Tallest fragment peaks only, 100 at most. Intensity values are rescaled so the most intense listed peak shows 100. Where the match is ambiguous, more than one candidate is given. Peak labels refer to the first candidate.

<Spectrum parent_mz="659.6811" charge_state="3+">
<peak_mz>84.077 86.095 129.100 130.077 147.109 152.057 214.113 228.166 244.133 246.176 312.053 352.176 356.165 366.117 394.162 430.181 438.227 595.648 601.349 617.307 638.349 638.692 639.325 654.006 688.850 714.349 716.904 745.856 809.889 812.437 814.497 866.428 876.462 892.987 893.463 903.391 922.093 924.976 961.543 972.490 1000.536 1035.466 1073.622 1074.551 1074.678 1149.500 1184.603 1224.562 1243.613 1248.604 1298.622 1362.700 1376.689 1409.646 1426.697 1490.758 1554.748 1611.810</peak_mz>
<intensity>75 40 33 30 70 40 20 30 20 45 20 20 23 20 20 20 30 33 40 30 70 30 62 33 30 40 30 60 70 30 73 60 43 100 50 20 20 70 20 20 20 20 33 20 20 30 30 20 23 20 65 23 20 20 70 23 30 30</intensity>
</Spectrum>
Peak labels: y_2 at 246.18 | y_9 at 961.54 | y_13++ at 716.90 | y_17++ at 924.98 | b_8 at 903.39 | b_12 at 1376.69 | b_13++ at 745.86 | b_15++ at 809.89 | b_16++ at 866.43 | precursor-CH4SO+++ at 638.35 | precursor-NH3+++ at 654.01 | imm L/I at 86.10
Putative IDs:
1. KPGM(+15.99)DRSDLFNVNAGIVK (confidence 90%)
Modified residues: oxidation on M4
Calculated mass: 1976.0149 Da
Bonds covered: 8 of 17
From protein: Malate dehydrogenase (mdh, P61891)
Residues: 82-99
Protein's organism: Escherichia coli
Precursor neutral mass: 1976.021 Da

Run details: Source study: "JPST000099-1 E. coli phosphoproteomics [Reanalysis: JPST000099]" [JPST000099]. The material is from Escherichia coli. Experimental condition: extract: phosphopeptide enrichment. Proteolytic enzyme: trypsin. These spectra were measured on TripleTOF 5600.